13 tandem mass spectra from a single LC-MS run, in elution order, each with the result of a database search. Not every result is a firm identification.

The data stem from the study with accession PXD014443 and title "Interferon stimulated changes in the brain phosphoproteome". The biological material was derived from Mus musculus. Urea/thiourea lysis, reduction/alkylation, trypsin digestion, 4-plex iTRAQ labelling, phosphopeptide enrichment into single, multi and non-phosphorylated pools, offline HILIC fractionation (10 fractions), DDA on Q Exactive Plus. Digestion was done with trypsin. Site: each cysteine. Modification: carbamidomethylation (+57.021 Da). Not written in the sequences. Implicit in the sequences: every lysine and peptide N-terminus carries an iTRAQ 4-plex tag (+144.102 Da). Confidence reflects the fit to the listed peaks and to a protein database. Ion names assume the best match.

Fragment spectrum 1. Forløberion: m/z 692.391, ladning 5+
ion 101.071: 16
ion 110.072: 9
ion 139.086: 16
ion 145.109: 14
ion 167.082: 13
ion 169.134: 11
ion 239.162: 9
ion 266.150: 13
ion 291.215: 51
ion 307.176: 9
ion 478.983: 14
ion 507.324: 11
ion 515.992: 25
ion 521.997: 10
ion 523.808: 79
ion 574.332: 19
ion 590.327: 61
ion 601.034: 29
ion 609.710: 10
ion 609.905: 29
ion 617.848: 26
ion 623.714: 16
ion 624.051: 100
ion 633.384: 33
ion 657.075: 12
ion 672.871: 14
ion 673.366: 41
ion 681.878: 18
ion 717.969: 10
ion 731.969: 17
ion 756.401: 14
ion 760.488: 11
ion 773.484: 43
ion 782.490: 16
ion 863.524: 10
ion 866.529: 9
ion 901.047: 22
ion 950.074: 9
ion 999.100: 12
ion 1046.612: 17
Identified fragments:
| m/z | ion |
|---|---|
| 291.215 | y1 +K |
| 590.327 | y4 +PSD |
| 1046.612 | y7 +PSK |
| 523.808 | y7^2 |
| 574.332 | y8^2 +T |
| 617.848 | y9^2 +S |
| 681.878 | y10^2 +Q |
| 609.905 | b5^2 |
| 731.969 | b7^2 +PF |
| 782.490 | b8^2 +T |
| 521.997 | b8^3 |
| 866.529 | b10^2 +PA |
| 672.871 | y10-H2O^2 |
| 673.366 | y10-NH3^2 |
| 773.484 | b8-H2O^2 |
| 901.047 | b11-H3PO4^2 |
| 999.100 | b13-H3PO4^2 |
| 756.401 | int. PSKPSD |
| 101.071 | imm(Q) |
| 145.109 | whole tag |
Possible identities:
- KKEQKPFTPAS[Phospho]PVQSTPSKPSDK isolated at M+1 (confidence 85%)
- KKEQKPFT[Phospho]PASPVQSTPSKPSDK isolated at M+1 (confidence 10%)
Mods: phosphorylation on S11; Intensity explained: 59%; Neutral mass: 3456.919 Da (M+1 peak)

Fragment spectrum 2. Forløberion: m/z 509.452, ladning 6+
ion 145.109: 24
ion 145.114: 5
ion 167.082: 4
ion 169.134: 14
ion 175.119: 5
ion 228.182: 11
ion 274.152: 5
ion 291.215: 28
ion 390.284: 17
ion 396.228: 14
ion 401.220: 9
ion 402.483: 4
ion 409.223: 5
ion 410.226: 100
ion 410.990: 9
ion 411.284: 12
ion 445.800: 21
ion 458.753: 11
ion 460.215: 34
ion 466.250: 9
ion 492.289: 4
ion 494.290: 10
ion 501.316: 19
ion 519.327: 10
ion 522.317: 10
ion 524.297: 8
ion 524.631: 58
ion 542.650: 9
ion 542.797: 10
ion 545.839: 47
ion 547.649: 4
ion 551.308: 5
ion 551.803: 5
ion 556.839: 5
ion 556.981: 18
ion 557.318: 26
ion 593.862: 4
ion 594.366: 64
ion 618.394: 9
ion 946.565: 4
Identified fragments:
| m/z | ion |
|---|---|
| 291.215 | y1 +K |
| 390.284 | y2 +V |
| 519.327 | y3 +E |
| 618.394 | y4 +V |
| 445.800 | y5^2 +K |
| 545.839 | y7^2 +AE |
| 594.366 | y8^2 +P |
| 274.152 | b1 +E |
| 460.215 | b3 +AD |
| 410.226 | b5^2 +SK |
| 458.753 | b6^2 +P |
| 551.803 | b8^2 +VS |
| 501.316 | y3-H2O |
| 401.220 | b5-H2O^2 |
| 542.797 | b8-H2O^2 |
| 145.109 | whole tag |
Possible identities:
- EADSKPVSQKS[Phospho]PPPAEKVEVK isolated at M+1 (confidence 65%)
- EADSKPVS[Phospho]QKSPPPAEKVEVK isolated at M+1 (confidence 25%)
Neutral mass: 3050.668 Da (M+1 peak)

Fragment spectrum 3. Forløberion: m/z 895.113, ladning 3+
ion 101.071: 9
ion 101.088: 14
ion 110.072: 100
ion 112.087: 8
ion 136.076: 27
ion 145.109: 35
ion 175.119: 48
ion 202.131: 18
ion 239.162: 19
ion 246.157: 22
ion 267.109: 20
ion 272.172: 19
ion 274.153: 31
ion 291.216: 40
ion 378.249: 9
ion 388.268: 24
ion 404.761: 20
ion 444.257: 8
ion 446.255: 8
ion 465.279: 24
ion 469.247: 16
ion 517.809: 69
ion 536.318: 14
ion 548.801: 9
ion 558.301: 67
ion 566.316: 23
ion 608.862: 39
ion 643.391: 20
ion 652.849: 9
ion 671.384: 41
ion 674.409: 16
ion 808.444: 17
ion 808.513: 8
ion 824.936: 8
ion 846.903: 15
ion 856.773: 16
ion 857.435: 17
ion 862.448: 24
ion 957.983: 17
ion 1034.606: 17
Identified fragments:
| m/z | ion |
|---|---|
| 291.216 | y1 +K |
| 378.249 | y2 +S |
| 465.279 | y3 +S |
| 536.318 | y4 +A |
| 808.513 | y5 +K |
| 404.761 | y5^2 |
| 1034.606 | y7 +PE |
| 517.809 | y7^2 |
| 274.153 | b1 +E |
| 444.257 | b3 +LG |
| 558.301 | b4 +N |
| 671.384 | b5 +I |
| 808.444 | b6 +H |
| 469.247 | b7^2 +E |
| 608.862 | y9-H3PO4^2 |
| 246.157 | a1 |
| 643.391 | a5 |
| 267.109 | int. HE |
| 101.071 | imm(Q) |
| 110.072 | imm(H) |
| 145.109 | whole tag |
Possible identities:
- ELGNIHETSQDLS[Phospho]PEKASSK isolated at M+1 (confidence 80%)
- ELGNIHET[Phospho]SQ[Deamidated]DLSPEKASSK (confidence 10%)
Neutral mass: 2682.317 Da (M+1 peak)

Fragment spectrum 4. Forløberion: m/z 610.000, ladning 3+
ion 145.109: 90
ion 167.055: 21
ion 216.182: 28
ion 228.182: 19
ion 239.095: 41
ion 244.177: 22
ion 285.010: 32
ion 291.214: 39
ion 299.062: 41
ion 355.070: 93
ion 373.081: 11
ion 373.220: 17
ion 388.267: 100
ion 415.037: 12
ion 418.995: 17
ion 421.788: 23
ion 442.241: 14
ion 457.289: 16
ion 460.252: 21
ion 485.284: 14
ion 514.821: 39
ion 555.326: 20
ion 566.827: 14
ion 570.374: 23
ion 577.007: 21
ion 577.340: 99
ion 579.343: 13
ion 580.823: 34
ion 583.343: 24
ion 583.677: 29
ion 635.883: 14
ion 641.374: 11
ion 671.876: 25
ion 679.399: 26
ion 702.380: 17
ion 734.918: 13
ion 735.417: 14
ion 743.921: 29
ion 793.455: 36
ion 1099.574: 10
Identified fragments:
| m/z | ion |
|---|---|
| 291.214 | y1 +K |
| 388.267 | y2 +P |
| 244.177 | b1 +V |
| 457.289 | y3-H3PO4 |
| 570.374 | y4-H3PO4 |
| 421.788 | y5-H3PO4^2 |
| 514.821 | y7-H3PO4^2 |
| 579.343 | y8-H3PO4^2 |
| 635.883 | y9-H3PO4^2 |
| 679.399 | y10-H3PO4^2 |
| 442.241 | b3-NH3 |
| 555.326 | b4-NH3 |
| 216.182 | a1 |
| 577.007 | parent-H3PO4^3 |
| 145.109 | whole tag |
| 577.340 | parent-H3PO4^3 isotope |
Possible identities:
- VQSLEGEKLS[Phospho]PK isolated at M+1 (confidence 25%)
- VQ[Deamidated]S[Phospho]LEGEKLSPK (confidence 25%)
Neutral mass: 1826.978 Da (M+1 peak)

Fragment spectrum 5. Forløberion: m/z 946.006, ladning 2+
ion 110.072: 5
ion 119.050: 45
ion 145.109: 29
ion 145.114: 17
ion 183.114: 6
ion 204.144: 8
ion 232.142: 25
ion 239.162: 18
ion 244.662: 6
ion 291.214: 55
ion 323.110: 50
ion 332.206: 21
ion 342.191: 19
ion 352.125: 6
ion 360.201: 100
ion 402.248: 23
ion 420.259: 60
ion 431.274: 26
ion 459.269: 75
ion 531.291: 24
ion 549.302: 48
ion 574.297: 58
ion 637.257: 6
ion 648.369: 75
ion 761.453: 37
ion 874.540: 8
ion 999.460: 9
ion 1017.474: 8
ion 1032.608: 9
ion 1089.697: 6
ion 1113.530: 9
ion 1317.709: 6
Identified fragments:
| m/z | ion |
|---|---|
| 291.214 | y1 +K |
| 420.259 | y2 +E |
| 549.302 | y3 +E |
| 648.369 | y4 +V |
| 761.453 | y5 +I |
| 874.540 | y6 +L |
| 1032.608 | y8 +GT |
| 1317.709 | y11 +GNN |
| 232.142 | b1 +S |
| 360.201 | b2 +Q |
| 459.269 | b3 +V |
| 574.297 | b4 +N[Deamidated] |
| 1017.474 | b9 |
| 402.248 | y2-H2O |
| 531.291 | y3-H2O |
| 342.191 | b2-H2O |
| 999.460 | b9-H2O |
| 1113.530 | b10-NH3 |
| 204.144 | a1 |
| 332.206 | a2 |
| 431.274 | a3 |
| 145.109 | whole tag |
Possible identities:
- SQVN[Deamidated]GNNGTLIVEEK (confidence 90%)
Mods: deamidation on N4; Intensity explained: 82%; Neutral mass: 1889.997 Da

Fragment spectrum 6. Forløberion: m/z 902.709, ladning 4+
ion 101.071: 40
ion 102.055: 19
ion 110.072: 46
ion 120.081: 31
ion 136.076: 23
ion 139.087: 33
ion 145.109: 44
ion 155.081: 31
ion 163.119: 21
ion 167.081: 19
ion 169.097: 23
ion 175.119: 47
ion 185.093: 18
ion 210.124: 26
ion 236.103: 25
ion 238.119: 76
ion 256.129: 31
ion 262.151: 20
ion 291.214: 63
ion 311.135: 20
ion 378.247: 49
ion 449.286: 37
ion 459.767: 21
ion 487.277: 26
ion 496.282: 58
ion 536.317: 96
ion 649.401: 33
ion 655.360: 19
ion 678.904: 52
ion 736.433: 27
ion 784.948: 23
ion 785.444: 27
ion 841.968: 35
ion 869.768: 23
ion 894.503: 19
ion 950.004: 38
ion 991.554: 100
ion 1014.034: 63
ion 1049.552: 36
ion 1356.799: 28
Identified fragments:
| m/z | ion |
|---|---|
| 291.214 | y1 +K |
| 378.247 | y2 +S |
| 449.286 | y3 +A |
| 536.317 | y4 +S |
| 649.401 | y5 +L |
| 736.433 | y6 +S |
| 894.503 | y8 +GT |
| 991.554 | y9 +P |
| 496.282 | y9^2 |
| 1356.799 | b9 |
| 678.904 | b9^2 |
| 784.948 | b11^2 +PN[Deamidated] |
| 841.968 | b12^2 +N |
| 487.277 | y9-H2O^2 |
| 155.081 | int. PG |
| 167.081 | int. PS-H2O |
| 169.097 | int. AP |
| 185.093 | int. PS |
| 238.119 | int. APS-H2O |
| 256.129 | int. APS |
| 101.071 | imm(Q) |
| 102.055 | imm(E) |
| 120.081 | imm(F) |
| 145.109 | whole tag |
| 785.444 | b11^2 isotope |
Possible identities:
- KFSGFSAAKPN[Deamidated]NS[Phospho]EQAPSSPAPGTSLSASK (confidence 55%)
- KFSGFSAAKPNN[Deamidated]S[Phospho]EQAPSSPAPGTSLSASK (confidence 25%)
Neutral mass: 3606.807 Da

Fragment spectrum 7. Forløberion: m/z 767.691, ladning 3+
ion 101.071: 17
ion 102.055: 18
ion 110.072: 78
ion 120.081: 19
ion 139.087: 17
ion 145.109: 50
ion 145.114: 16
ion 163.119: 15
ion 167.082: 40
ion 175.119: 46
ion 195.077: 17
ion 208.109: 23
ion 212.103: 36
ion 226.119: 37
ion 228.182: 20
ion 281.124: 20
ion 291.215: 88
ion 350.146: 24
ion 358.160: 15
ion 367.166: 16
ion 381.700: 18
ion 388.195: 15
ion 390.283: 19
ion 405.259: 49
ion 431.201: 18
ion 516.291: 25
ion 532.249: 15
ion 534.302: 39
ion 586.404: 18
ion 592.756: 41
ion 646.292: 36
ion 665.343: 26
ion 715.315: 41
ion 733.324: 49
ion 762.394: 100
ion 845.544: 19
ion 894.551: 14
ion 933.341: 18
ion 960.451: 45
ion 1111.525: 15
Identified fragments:
| m/z | ion |
|---|---|
| 291.215 | y1 +K |
| 405.259 | y2 +N |
| 534.302 | y3 +E |
| 665.343 | y4 +M |
| 762.394 | y5 +P |
| 381.700 | y5^2 |
| 431.201 | b3 +N[Deamidated]GN |
| 516.291 | y3-H2O |
| 715.315 | b6-H3PO4 |
| 102.055 | imm(E) |
| 145.109 | whole tag |
Possible identities:
- N[Deamidated]GNT[Phospho]NSLNLSSPNPMENK isolated at M+1 (confidence 75%)
- NGN[Deamidated]T[Phospho]NSLNLSSPNPMENK isolated at M+1 (confidence 10%)
Neutral mass: 2300.051 Da (M+1 peak)

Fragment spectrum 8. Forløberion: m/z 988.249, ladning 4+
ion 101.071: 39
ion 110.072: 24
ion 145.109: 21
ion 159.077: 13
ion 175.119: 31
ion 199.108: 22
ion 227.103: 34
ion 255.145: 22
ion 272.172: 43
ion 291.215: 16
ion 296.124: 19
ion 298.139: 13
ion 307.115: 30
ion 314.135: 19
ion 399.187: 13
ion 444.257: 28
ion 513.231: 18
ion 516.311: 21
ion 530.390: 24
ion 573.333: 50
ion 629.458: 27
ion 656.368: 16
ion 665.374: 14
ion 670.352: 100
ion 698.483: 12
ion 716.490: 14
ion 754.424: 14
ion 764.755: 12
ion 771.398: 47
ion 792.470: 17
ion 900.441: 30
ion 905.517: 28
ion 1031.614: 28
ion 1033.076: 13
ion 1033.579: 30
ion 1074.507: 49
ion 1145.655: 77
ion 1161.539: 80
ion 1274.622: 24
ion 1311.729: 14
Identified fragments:
| m/z | ion |
|---|---|
| 175.119 | y1 +R |
| 272.172 | y2 +P |
| 444.257 | y4 +AT |
| 670.352 | y6 +PE |
| 771.398 | y7 +T |
| 900.441 | y8 +E |
| 1074.507 | y10 +SS |
| 1161.539 | y11 +S |
| 1274.622 | y12 +L |
| 530.390 | b2 +LK |
| 629.458 | b3 +V |
| 716.490 | b4 +S |
| 1031.614 | b6 +WE |
| 516.311 | b6^2 |
| 1145.655 | b7 +N |
| 573.333 | b7^2 |
| 255.145 | y2-NH3 |
| 698.483 | b4-H2O |
| 1311.729 | b9-H3PO4 |
| 656.368 | b9-H3PO4^2 |
| 905.517 | b12-H3PO4^2 |
| 1033.076 | b15-H3PO4^2 |
| 159.077 | int. SA |
| 199.108 | int. TP |
| 227.103 | int. PE |
| 296.124 | int. PES-H2O |
| 298.139 | int. APE |
| 314.135 | int. PES |
| 399.187 | int. TPEA |
| 513.231 | int. PESAQ |
| 754.424 | int. PEKPSA |
| 101.071 | imm(Q) |
| 145.109 | whole tag |
| 1033.579 | b15-H3PO4^2 isotope |
Possible identities:
- LKVSWENPS[Phospho]PEKPSAPESAQLSSSETPEATPR isolated at M+1 (confidence 90%)
- LKVSWENPSPEKPS[Phospho]APESAQLSSSETPEATPR isolated at M+1 (confidence 5%)
Mods: phosphorylation on S9; Intensity explained: 90%; Neutral mass: 3948.967 Da (M+1 peak)

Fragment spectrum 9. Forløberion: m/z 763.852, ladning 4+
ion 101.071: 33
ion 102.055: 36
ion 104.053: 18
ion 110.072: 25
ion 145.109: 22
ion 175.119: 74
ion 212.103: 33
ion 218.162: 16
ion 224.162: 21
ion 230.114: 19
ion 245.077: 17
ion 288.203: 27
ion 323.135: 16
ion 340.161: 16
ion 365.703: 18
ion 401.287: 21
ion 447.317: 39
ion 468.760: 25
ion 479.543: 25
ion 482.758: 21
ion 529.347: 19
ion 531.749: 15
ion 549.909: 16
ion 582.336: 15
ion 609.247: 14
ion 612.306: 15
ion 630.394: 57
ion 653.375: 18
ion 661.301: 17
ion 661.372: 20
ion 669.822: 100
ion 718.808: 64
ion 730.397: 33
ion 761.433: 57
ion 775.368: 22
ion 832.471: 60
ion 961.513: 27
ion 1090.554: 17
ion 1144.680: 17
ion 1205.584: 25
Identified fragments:
| m/z | ion |
|---|---|
| 175.119 | y1 +R |
| 288.203 | y2 +I |
| 401.287 | y3 +I |
| 529.347 | y4 +Q |
| 630.394 | y5 +T |
| 761.433 | y6 +M |
| 832.471 | y7 +A |
| 961.513 | y8 +E |
| 1090.554 | y9 +E |
| 1205.584 | y10 +D |
| 661.372 | b3 +EKD |
| 531.749 | b6^2 +S[Phospho]PH |
| 661.301 | b8^2 +MQ |
| 718.808 | b9^2 +D |
| 479.543 | b9^3 |
| 549.909 | b11^3 +PN |
| 730.397 | b4-H3PO4 |
| 365.703 | b4-H3PO4^2 |
| 482.758 | b6-H3PO4^2 |
| 612.306 | b8-H3PO4^2 |
| 669.822 | b9-H3PO4^2 |
| 775.368 | b11-H3PO4^2 |
| 212.103 | int. PN |
| 230.114 | int. TQ |
| 245.077 | int. DE |
| 340.161 | int. PNQ |
| 609.247 | int. PHMQD |
| 101.071 | imm(Q) |
| 102.055 | imm(E) |
| 104.053 | imm(M) |
| 110.072 | imm(H) |
| 145.109 | whole tag |
Possible identities:
- EKDS[Phospho]PHMQDPNQADEEAMTQIIR isolated at M+1 (confidence 95%)
Mods: phosphorylation on S4; Intensity explained: 85%; Neutral mass: 3051.379 Da (M+1 peak)

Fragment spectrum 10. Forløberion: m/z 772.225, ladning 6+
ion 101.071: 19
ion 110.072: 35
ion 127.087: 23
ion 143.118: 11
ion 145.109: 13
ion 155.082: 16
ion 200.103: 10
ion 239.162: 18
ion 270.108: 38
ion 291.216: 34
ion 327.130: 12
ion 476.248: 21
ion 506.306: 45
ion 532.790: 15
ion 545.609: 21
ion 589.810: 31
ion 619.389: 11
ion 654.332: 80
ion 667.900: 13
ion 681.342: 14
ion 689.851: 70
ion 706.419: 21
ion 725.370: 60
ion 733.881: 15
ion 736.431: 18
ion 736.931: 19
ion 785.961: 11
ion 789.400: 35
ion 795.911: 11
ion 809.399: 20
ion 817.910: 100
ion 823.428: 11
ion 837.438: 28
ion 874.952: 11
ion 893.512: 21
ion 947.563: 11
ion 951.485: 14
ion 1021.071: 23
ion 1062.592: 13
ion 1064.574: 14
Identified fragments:
| m/z | ion |
|---|---|
| 291.216 | y1 +K |
| 506.306 | y3 +SQ |
| 619.389 | y4 +I |
| 706.419 | y5 +S |
| 947.563 | y7 +LQ |
| 1062.592 | y8 +D |
| 667.900 | y9^2 +K |
| 736.431 | y10^2 +H |
| 785.961 | y11^2 +V |
| 893.512 | y13^2 +SQ |
| 1021.071 | y16^2 +PSA |
| 823.428 | b5 |
| 951.485 | b6 +Q |
| 476.248 | b6^2 |
| 1064.574 | b7 +L |
| 532.790 | b7^2 |
| 589.810 | b8^2 +N |
| 654.332 | b9^2 +E |
| 689.851 | b10^2 +A |
| 725.370 | b11^2 +A |
| 789.400 | b12^2 +Q |
| 817.910 | b13^2 +G |
| 545.609 | b13^3 |
| 681.342 | b10-NH3^2 |
| 809.399 | b13-NH3^2 |
| 127.087 | int. GP-CO |
| 155.082 | int. GP |
| 200.103 | int. AQ |
| 270.108 | int. PGD |
| 327.130 | int. GPGD |
| 101.071 | imm(Q) |
| 110.072 | imm(H) |
| 145.109 | whole tag |
| 736.931 | y10^2 isotope |
Possible identities:
- RQQHEQLNEAAQGILTGPGDMS[Phospho]PSASQVHKDLQSISQK isolated at M+2 (confidence 85%)
- RQQHEQLNEAAQGILT[Phospho]GPGDMSPSASQVHKDLQSISQK isolated at M+2 (confidence 10%)
Mods: phosphorylation on S22; Intensity explained: 91%; Neutral mass: 4627.306 Da (M+2 peak)

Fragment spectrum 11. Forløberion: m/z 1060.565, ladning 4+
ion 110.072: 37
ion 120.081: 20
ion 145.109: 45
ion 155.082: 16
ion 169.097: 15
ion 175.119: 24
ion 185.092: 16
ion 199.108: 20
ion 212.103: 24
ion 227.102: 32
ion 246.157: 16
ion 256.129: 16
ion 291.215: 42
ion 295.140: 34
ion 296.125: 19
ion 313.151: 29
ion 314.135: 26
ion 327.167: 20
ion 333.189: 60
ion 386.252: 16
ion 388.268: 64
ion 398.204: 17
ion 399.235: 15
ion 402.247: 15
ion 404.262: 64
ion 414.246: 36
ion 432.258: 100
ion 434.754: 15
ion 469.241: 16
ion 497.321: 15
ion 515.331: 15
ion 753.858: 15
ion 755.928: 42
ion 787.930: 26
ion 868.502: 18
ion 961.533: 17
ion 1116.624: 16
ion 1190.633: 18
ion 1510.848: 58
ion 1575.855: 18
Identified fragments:
| m/z | ion |
|---|---|
| 291.215 | y1 +K |
| 388.268 | y2 +P |
| 1116.624 | y8 |
| 787.930 | y12^2 |
| 246.157 | b1 +T |
| 333.189 | b2 +S |
| 432.258 | b3 +V |
| 1510.848 | y12-CH4SO |
| 755.928 | y12-CH4SO^2 |
| 414.246 | b3-H2O |
| 404.262 | a3 |
| 295.140 | int. TPN-H2O |
| 313.151 | int. TPN |
| 145.109 | whole tag |
Possible identities:
- TSVPES[Phospho]IASAGTGSPSKIITPNTVPM[Oxidation]LTPRPYSQPK isolated at M+1 (confidence 40%)
- TSVPESIASAGTGS[Phospho]PSKIITPNTVPM[Oxidation]LTPRPYSQPK isolated at M+1 (confidence 5%)
Neutral mass: 4238.231 Da (M+1 peak)

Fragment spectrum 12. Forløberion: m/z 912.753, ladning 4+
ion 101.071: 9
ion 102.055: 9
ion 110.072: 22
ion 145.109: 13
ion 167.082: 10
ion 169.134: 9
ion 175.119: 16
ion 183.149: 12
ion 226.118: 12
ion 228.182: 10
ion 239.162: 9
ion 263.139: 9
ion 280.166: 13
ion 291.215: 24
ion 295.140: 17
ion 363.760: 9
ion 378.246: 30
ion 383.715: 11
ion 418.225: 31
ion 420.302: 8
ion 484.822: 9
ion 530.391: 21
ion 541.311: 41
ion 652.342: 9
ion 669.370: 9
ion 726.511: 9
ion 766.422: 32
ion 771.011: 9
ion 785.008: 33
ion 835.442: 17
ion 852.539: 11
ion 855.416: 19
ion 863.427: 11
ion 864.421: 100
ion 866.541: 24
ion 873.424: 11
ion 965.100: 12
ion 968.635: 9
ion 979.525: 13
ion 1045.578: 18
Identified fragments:
| m/z | ion |
|---|---|
| 291.215 | y1 +K |
| 378.246 | y2 +S |
| 541.311 | y3 +Y |
| 669.370 | y4 +Q |
| 766.422 | y5 +P |
| 383.715 | y5^2 |
| 530.391 | b2 +KL |
| 726.511 | b4 +PV |
| 363.760 | b4^2 |
| 420.302 | b5^2 +L |
| 968.635 | b6 +E |
| 484.822 | b6^2 |
| 785.008 | b10^2 |
| 866.541 | b11^2 +Y |
| 652.342 | y4-NH3 |
| 835.442 | y6-H3PO4 |
| 418.225 | y6-H3PO4^2 |
| 1045.578 | y8-H3PO4 |
| 226.118 | int. PQ |
| 101.071 | imm(Q) |
| 102.055 | imm(E) |
| 145.109 | whole tag |
Possible identities:
- KLPVLETNLKYPVQSEGSSPLS[Phospho]PQYSK isolated at M+2 (confidence 95%)
Mods: phosphorylation on S22; Intensity explained: 55%; Neutral mass: 3646.983 Da (M+2 peak)

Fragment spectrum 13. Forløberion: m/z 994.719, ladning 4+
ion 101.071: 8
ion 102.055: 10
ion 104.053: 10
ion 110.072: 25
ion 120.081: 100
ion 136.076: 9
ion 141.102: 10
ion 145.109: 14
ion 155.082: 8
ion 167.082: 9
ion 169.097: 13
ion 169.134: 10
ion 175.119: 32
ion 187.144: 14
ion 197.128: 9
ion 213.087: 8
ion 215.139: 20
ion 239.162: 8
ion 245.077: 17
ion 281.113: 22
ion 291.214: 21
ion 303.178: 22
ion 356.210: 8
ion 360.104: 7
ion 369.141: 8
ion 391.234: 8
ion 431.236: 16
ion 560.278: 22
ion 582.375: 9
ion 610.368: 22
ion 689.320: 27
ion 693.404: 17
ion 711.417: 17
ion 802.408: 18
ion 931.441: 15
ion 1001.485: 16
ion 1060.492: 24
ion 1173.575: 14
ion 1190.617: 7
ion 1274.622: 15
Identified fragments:
| m/z | ion |
|---|---|
| 175.119 | y1 +R |
| 431.236 | y3 +QQ |
| 560.278 | y4 +E |
| 689.320 | y5 +E |
| 802.408 | y6 +L |
| 931.441 | y7 +E |
| 1060.492 | y8 +E |
| 1173.575 | y9 +L |
| 1274.622 | y10 +T |
| 303.178 | b2 +GT |
| 610.368 | b5 +PPL |
| 711.417 | b6 +T |
| 693.404 | b6-H2O |
| 582.375 | a5 |
| 141.102 | int. PA-CO |
| 169.097 | int. PA |
| 187.144 | int. LT-CO |
| 197.128 | int. LT-H2O |
| 215.139 | int. LT |
| 245.077 | int. DE |
| 360.104 | int. DED |
| 101.071 | imm(Q) |
| 102.055 | imm(E) |
| 104.053 | imm(M) |
| 145.109 | whole tag |
Possible identities:
- GTPPLTPSDS[Phospho]PQARPAASAMDEDALTLEELEEQQR isolated at M+1 (confidence 50%)
- GTPPLTPS[Phospho]DSPQARPAASAMDEDALTLEELEEQQR isolated at M+1 (confidence 25%)
- GTPPLTPSDSPQARPAAS[Phospho]AMDEDALTLEELEEQQR isolated at M+1 (confidence 10%)
Neutral mass: 3974.847 Da (M+1 peak)